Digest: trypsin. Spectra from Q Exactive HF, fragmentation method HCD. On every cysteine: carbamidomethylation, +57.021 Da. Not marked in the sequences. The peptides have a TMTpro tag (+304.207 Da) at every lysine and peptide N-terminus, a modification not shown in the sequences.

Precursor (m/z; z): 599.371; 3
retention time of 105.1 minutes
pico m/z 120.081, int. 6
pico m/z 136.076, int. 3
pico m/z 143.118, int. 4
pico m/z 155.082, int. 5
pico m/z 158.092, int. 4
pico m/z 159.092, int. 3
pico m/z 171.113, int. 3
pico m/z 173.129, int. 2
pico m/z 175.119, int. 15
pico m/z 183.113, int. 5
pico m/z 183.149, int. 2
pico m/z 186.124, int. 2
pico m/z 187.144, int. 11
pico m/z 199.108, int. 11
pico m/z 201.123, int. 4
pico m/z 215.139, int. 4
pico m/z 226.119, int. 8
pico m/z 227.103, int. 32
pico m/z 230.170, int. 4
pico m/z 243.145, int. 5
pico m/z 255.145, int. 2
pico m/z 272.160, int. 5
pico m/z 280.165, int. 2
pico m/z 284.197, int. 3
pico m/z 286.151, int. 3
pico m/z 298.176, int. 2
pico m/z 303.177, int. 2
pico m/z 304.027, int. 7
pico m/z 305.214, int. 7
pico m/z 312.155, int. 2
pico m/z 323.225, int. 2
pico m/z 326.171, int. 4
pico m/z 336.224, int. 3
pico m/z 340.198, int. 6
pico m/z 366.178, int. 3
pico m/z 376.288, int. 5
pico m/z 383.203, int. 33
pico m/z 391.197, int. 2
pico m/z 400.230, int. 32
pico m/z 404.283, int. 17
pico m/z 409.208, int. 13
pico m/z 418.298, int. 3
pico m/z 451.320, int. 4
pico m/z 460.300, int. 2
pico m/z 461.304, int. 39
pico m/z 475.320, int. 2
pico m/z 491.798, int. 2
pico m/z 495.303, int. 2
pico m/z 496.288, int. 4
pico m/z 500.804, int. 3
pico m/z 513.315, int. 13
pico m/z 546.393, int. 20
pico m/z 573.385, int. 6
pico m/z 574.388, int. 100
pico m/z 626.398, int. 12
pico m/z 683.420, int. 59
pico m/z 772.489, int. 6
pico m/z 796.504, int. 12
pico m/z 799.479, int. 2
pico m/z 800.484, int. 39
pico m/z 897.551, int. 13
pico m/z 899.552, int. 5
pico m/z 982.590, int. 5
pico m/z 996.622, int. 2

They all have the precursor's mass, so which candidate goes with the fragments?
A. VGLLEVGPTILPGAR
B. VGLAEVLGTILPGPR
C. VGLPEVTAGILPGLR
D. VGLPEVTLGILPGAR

D

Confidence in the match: 99%
Annotated peaks: internal GL-CO = 143.118; internal PG = 155.082; y1-NH3 = 158.092; internal GL = 171.113; internal VT-CO = 173.129; y1 = 175.119; internal VT-H2O = 183.113; internal TL-CO = 187.144; internal PE-CO = 199.108; internal VT = 201.123; internal TL = 215.139; internal PGA = 226.119; internal PE = 227.103; internal TLG = 272.160; internal LGI = 284.197; y3-NH3 = 286.151; y3 = 303.177; whole tag = 305.214; internal PEV = 326.171; a1 = 376.288; y4-NH3 = 383.203; y4 = 400.230; b1 = 404.283; b2 = 461.304; y5-NH3 = 496.288; y5 = 513.315; a3 = 546.393; b3 = 574.388; y6 = 626.398; y7 = 683.420; a5 = 772.489; y8 = 796.504; b5 = 800.484; y9 = 897.551; b6 = 899.552; b7-H2O = 982.590; y10 = 996.622